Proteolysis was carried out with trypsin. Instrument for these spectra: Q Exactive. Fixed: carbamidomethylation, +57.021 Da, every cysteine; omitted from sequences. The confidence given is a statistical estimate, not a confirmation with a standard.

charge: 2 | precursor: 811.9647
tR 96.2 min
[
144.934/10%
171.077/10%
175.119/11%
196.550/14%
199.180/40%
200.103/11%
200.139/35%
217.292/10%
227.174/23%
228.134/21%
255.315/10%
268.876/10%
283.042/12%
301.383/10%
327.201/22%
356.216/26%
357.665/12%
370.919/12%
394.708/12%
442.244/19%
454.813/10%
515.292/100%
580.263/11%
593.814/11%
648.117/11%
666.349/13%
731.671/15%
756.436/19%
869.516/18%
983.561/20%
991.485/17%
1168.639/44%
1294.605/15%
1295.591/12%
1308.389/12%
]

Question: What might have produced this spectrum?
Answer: IIEVGQNLQIPSGVR
Certainty: firm

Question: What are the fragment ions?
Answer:
ion	m/z
y1	175.119
a2	199.180
int(NL-CO)	200.139
b2	227.174
int(NL)	228.134
b3	356.216
y5	515.292
y7	756.436
y8	869.516
y9	983.561
y11	1168.639